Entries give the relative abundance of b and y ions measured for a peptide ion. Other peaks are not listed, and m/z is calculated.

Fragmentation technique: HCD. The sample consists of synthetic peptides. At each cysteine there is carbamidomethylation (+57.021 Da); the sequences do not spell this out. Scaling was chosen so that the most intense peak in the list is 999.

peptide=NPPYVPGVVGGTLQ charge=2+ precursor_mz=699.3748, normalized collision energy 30
{147.076, 999} <y1>
{212.103, 120} <b2>
{260.160, 450} <y2>
{309.156, 60} <b3>
{361.208, 30} <y3>
{418.230, 20} <y4>
{472.219, 170} <b4>
{475.251, 110} <y5>
{571.287, 500} <b5>
{574.320, 130} <y6>
{668.340, 20} <b6>
{725.362, 70} <b7>
{824.430, 390} <b8>
{827.462, 410} <y9>
{923.499, 220} <b9>
{926.531, 30} <y10>
{980.520, 30} <b10>
{1037.542, 50} <b11>
{1138.589, 120} <b12>
{1186.647, 10} <y12>
{1251.673, 80} <b13>

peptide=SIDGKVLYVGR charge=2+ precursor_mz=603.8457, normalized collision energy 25
{175.119, 50} <y1>
{201.123, 250} <b2>
{232.140, 130} <y2>
{316.150, 150} <b3>
{331.209, 130} <y3>
{373.172, 70} <b4>
{417.763, 60} <y7^2>
{446.274, 440} <y8^2>
{494.272, 340} <y4>
{501.267, 180} <b5>
{503.788, 999} <y9^2>
{560.330, 100} <y10^2>
{600.335, 340} <b6>
{607.356, 699} <y5>
{706.425, 829} <y6>
{713.419, 140} <b7>
{834.520, 80} <y7>
{876.483, 50} <b8>
{891.541, 190} <y8>
{975.551, 50} <b9>
{1006.568, 460} <y9>
{1032.572, 20} <b10>

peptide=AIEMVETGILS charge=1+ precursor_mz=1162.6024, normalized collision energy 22
{445.212, 50} <b4>
{490.287, 30} <y5>
{544.280, 120} <b5>
{619.330, 80} <y6>
{673.323, 120} <b6>
{718.398, 20} <y7>
{774.370, 170} <b7>
{831.392, 400} <b8>
{849.439, 20} <y8>
{944.476, 999} <b9>
{1057.560, 480} <b10>

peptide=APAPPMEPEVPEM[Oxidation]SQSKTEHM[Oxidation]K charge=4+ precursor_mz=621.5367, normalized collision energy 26
{147.113, 20} <y1>
{169.097, 10} <b2>
{240.134, 10} <b3>
{337.187, 10} <b4>
{434.240, 30} <b5>
{488.887, 509} <y12^3>
{521.910, 40} <y13^3>
{565.280, 90} <b6>
{597.275, 280} <y15^3>
{619.779, 30} <y10^2>
{684.300, 40} <y11^2>
{694.323, 220} <b7>
{732.827, 999} <y12^2>
{748.671, 30} <y19^3>
{782.361, 110} <y13^2>
{846.882, 30} <y14^2>
{895.408, 160} <y15^2>
{920.418, 360} <b9>
{1019.487, 120} <b10>